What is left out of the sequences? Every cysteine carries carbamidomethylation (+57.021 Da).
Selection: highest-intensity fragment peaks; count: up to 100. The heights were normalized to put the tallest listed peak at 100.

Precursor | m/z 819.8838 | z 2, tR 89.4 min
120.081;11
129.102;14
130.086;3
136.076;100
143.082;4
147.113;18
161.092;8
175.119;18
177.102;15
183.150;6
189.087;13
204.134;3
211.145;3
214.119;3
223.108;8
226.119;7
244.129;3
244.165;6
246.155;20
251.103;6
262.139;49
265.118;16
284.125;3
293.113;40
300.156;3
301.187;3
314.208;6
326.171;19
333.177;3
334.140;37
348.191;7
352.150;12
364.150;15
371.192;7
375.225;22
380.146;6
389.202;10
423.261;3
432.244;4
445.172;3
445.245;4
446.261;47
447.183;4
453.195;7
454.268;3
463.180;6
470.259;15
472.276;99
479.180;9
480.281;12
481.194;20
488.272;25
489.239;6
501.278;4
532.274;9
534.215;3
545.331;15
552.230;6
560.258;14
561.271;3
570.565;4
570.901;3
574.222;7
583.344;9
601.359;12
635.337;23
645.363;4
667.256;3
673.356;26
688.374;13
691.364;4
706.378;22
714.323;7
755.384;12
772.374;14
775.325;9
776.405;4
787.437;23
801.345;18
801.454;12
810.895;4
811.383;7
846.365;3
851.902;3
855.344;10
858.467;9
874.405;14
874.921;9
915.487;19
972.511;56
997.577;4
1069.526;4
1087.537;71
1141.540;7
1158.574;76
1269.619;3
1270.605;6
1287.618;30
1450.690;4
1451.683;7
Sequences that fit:
1. TSYEADGGANQVAIDK (confidence 99%)
Modifications: none
Elemental formula: C68H107N19O28
Precursor error: -0.2 ppm
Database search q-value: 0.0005
Measured neutral mass: 1637.753 Da
Cleavage: one end was not made by the enzyme
Peak labels: 136.076: imm(Y); 1158.574: y12; 1087.537: y11; 972.511: y10; 262.139: y2; 446.261: y4; 293.113: internal YE; 334.140: b3-18; 1287.618: y13; 787.437: y7; 375.225: y3; 481.194: b4; 915.487: y9; 147.113: y1; 265.118: internal YE-28; 545.331: y5; 364.150: internal YEA; 129.102: y1-18; 189.087: b2; 352.150: b3; 858.467: y8; 479.180: internal YEAD; 223.108: internal SY-28; 161.092: a2; 1141.540: y12-17; 453.195: a4; 552.230: b5; 251.103: internal SY; 463.180: b4-18; 380.146: internal SYE; 1069.526: y11-18; 1450.690: y14; 300.156: internal AID; 667.256: b6; 534.215: b5-18; 130.086: y1-17; 244.129: y2-18

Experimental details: Sample details: organism: Synechococcus; treatment: cyanophage infection. Proteolysis was carried out with trypsin. MS2 spectra: HCD, acquired on Q Exactive.